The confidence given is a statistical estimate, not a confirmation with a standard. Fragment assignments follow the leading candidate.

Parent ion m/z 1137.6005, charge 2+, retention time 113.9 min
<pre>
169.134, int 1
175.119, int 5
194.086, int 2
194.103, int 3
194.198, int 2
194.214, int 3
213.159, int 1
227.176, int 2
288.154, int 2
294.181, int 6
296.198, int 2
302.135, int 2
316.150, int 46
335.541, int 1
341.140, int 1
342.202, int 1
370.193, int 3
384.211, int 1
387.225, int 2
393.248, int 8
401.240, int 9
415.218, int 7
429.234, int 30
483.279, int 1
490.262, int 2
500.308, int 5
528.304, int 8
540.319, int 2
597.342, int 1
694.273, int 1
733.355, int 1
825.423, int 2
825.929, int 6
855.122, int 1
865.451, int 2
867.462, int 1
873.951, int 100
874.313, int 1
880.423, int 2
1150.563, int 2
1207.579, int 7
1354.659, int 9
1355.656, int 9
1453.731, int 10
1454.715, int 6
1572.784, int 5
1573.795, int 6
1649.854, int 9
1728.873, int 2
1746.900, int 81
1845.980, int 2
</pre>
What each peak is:
y_1 175.119
int(LV) 213.159
int(LL) 227.176
a_3 288.154
int(VPP) 294.181
int(PVV) 296.198
b_3 316.150
int(DLL) 342.202
int(VPPV) 393.248
a_4 401.240
b_4 429.234
y_4 490.262
a_5 500.308
b_5 528.304
int(PPVVF) 540.319
int(PPVVFG) 597.342
y_6 733.355
y_15²⁺ 825.423
y_16-NH3²⁺ 865.451
y_16²⁺ 873.951
y_7 880.423
y_10 1150.563
y_11 1207.579
y_12 1354.659
y_12 M+1 1355.656
y_13 1453.731
y_15 1649.854
y_16-H2O 1728.873
y_16 1746.900
y_17 1845.980
ID: SDLLVPPVVFGGNVFGWTVDR - 99%
Modified residues: none | Bond coverage: 12 of 20 | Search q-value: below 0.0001 | Protein: Aldo/keto reductase (Pden_5044, A1BC60) | Neutral mass: 2273.186 Da | Residues whose order the peaks leave open: S1-L3, P7-V8, G12-V14, G16-W17, T18-D20

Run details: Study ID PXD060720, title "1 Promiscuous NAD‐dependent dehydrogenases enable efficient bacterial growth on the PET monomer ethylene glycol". Species of origin: Paracoccus denitrificans SD1. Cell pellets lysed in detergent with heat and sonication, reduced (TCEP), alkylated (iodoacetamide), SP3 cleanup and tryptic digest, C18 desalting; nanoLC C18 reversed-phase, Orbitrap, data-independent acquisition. Recorded for this sample: material: cells. The protein sample was treated with trypsin for digestion. The mass spectrometer used was Orbitrap Exploris 480, with HCD as the fragmentation method.